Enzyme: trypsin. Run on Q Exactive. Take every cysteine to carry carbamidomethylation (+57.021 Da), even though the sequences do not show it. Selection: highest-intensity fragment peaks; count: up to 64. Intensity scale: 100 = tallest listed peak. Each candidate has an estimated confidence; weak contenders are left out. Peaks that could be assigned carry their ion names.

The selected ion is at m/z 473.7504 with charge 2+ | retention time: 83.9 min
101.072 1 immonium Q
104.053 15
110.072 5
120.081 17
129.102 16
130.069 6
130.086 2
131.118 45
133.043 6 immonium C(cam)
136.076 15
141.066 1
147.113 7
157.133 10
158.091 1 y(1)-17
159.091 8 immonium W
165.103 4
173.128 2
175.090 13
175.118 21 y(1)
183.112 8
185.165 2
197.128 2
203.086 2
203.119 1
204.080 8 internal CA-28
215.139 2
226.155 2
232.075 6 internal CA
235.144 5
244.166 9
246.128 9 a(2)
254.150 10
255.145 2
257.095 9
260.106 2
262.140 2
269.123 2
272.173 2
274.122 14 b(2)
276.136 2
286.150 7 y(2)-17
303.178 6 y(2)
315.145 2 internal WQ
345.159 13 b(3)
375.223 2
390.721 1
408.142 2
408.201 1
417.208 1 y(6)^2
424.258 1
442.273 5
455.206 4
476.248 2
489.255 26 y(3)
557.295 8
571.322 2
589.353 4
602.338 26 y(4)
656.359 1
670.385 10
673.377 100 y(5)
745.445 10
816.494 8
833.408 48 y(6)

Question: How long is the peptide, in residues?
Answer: The peptide has 7 residues.

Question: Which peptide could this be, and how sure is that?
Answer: LCALWQR
How sure: 99%
Next best: none close

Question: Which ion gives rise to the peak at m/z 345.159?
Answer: The signal at m/z 345.159 corresponds to b(3), namely the first 3 residues (LCA), charge 1+.

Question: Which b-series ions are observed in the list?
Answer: b2 and b3.

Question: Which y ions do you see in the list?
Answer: y1, y2, y3, y4, y5 and y6.